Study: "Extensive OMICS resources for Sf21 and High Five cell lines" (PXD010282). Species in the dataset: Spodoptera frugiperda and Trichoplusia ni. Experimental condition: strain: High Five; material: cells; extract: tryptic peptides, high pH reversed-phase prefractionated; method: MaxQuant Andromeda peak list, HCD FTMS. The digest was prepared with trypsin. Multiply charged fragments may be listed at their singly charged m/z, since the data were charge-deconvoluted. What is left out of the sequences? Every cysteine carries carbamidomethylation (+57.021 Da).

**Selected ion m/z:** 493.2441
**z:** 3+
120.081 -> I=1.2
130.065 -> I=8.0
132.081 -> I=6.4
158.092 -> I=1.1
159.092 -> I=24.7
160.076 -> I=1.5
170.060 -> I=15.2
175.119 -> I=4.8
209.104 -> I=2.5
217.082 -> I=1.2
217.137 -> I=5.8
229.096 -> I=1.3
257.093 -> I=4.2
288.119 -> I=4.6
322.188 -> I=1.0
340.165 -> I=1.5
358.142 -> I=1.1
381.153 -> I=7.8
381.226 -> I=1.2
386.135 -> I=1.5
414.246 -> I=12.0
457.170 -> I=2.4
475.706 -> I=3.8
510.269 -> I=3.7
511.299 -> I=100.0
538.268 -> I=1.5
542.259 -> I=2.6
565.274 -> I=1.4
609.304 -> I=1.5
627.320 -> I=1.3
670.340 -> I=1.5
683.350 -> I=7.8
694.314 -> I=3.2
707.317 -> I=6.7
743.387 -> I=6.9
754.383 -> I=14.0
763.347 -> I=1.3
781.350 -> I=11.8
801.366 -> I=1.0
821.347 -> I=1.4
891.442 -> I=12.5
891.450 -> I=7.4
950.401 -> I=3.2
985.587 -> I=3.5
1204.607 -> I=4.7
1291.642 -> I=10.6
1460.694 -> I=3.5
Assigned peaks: 158.092 y(1)-17, 159.092 immonium W, 175.119 y(1), 209.104 internal-HA, 217.082 internal-SE, 288.119 internal-SEA, 322.188 internal-ALH, 381.153 internal-HAGD, 414.246 y(4), 511.299 y(5), 609.304 y(6)-17, 683.350 y(7), 754.383 y(8), 891.442 y(9), 1204.607 y(12), 1291.642 y(13)
Leading candidate: WSEALHAGDPPAAR, 99%
Chemical formula: C65H96N20O20; Theoretical neutral mass: 1476.7110 Da; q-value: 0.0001; Taxon: Trichoplusia ni; Neutral mass: 1476.710 Da; Order not shown by the fragments: E3-L5, G8-D9, P11-A13